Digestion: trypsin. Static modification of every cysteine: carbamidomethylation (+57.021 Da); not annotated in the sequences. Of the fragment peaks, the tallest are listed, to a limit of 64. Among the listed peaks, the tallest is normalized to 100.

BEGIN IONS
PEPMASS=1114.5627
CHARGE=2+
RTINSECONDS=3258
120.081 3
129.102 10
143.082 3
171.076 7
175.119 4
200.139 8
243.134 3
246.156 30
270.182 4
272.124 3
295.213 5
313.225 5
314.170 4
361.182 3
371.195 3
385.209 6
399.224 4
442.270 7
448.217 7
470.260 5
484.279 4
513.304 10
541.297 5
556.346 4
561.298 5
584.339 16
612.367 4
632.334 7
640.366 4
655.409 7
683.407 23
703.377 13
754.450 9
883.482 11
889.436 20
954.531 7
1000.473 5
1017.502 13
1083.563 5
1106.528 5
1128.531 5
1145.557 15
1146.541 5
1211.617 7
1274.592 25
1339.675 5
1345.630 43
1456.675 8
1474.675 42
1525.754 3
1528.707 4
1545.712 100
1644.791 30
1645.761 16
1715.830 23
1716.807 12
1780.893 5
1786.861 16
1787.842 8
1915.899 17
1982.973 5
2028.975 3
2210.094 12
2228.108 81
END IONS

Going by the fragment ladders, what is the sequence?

The precursor, m/z 1114.5627 with charge state 2+, has neutral mass 2227.111 Da.

y ions, from the C-terminus, starting at water plus a proton (19.018):
y1 175.119: +156.101 = R
y2 246.156: +71.037 = A
y3 361.182: +115.026 = D
y4 448.217: +87.035 = S
y5 561.298: +113.081 = L/I
y6 632.334: +71.036 = A
y7 703.377: +71.043 = A
y9 889.436: +186.059 = a gap that may be A + D, or E + G (this step gives no order)
y10 1017.502: +128.066 = Q
y11 1145.557: +128.055 = Q
y12 1274.592: +129.035 = E
y13 1345.630: +71.038 = A
y14 1474.675: +129.045 = E
y15 1545.712: +71.037 = A
y16 1644.791: +99.079 = V
y17 1715.830: +71.039 = A
y18 1786.861: +71.031 = A
y19 1915.899: +129.038 = E
y20 2028.975: +113.076 = L/I
Last y ion to MH+: 199.14 = a gap that may be A + K (this step gives no order)

In the b series, reading runs from the N-terminus and begins at a proton (1.007):
b2 200.139: +199.132 = a gap that may be A + K (this step gives no order)
b3 313.225: +113.086 = L/I
b4 442.270: +129.045 = E
b5 513.304: +71.034 = A
b6 584.339: +71.035 = A
b7 683.407: +99.068 = V
b8 754.450: +71.043 = A
b9 883.482: +129.032 = E
b10 954.531: +71.049 = A
b11 1083.563: +129.032 = E
b12 1211.617: +128.054 = Q
b13 1339.675: +128.058 = Q
b ion 1525.754: +186.079 = a gap that may be W, or A + D, or E + G (this step gives no order)
b ion 1780.893: +255.139 = an unresolved gap

These singly charged ions give only part of the sequence: {199.132}LEAAVAEAEQQ{186.079}AALSDAR. I and L are not distinguished.

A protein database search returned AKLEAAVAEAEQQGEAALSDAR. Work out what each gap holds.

Gap 199.132 -> AK (199.132)
Gap 186.079 -> GE (186.064)
The peptide's calculated mass is 2227.108 Da.

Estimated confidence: 0.99
Peak annotations: 1545.712 y15; 2228.108 p; 1345.630 y13; 1474.675 y14; 246.156 y2; 1644.791 y16; 1274.592 y12; 1715.830 y17; 683.407 b7; 889.436 y9; 1915.899 y19; 1786.861 y18; 584.339 b6; 1145.557 y11; 703.377 y7; 1017.502 y10; 883.482 b9; 513.304 b5; 754.450 b8; 200.139 b2; 1456.675 y14-H2O; 632.334 y6; 655.409 a7; 1211.617 b12; 442.270 b4; 954.531 b10; 448.217 y4; 385.209 internal LEAA; 313.225 b3; 561.298 y5; 1000.473 y10-NH3; 1083.563 b11; 1339.675 b13; 1982.973 b20; 295.213 b3-H2O; 1780.893 b18; 1128.531 y11-NH3; 1528.707 y15-NH3; 314.170 internal LEA; 175.119 y1; 556.346 a6; 361.182 y3; 143.082 internal AA; 243.134 internal LE; 272.124 internal EAA; 371.195 internal EAAV; 1525.754 b15; 2028.975 y20